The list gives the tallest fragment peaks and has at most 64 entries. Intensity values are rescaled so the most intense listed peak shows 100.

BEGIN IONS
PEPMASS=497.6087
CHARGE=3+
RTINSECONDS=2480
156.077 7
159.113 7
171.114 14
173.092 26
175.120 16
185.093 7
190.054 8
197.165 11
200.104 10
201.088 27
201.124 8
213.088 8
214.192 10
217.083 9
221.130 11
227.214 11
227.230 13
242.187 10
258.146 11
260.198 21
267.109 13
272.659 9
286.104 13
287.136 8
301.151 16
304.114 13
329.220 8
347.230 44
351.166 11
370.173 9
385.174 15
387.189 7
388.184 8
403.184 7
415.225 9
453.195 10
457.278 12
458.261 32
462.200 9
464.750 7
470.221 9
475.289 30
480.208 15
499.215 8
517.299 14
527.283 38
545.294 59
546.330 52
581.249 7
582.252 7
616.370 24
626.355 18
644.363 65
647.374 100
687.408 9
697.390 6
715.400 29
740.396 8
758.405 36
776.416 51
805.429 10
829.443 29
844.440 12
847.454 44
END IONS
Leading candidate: KISESVAETAQSIK
Estimated confidence: almost certain
Modifications: none
Theoretical neutral mass: 1489.7988 Da
Error: +3.7 ppm
Backbone bonds with an ion: 11 of 13
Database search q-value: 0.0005
Source protein: Synapse-associated protein 1 (syap1, Q7ZV98)
Location: 63-76
Species: Danio rerio
Residues the ladder does not order: K1-I2, I13-K14
Assignments: 171.114 [internal-VA], 173.092 [internal-TA], 200.104 [internal-AQ], 201.088 [internal-AE], 201.124 [internal-IS], 214.192 [a2], 217.083 [internal-SE], 242.187 [b2], 258.146 [internal-SVA], 260.198 [y2], 286.104 [internal-SES-H2O], 287.136 [internal-AQS], 301.151 [internal-TAQ], 304.114 [internal-SES], 329.220 [b3], 347.230 [y3], 387.189 [internal-ESVA], 388.184 [internal-TAQS], 403.184 [internal-SESV], 415.225 [y8-H2O++], 457.278 [y4-H2O], 458.261 [b4], 475.289 [y4], 517.299 [a5], 527.283 [b5-H2O], 545.294 [b5], 546.330 [y5], 616.370 [a6], 626.355 [b6-H2O], 644.363 [b6], 647.374 [y6], 687.408 [a7], 697.390 [b7-H2O], 715.400 [b7], 758.405 [y7-H2O], 776.416 [y7], 829.443 [y8-H2O], 844.440 [b8], 847.454 [y8]

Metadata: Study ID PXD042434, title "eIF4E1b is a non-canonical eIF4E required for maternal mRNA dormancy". The biological material was derived from Danio rerio. Digestion of the proteins employed trypsin. Precursors were fragmented using HCD.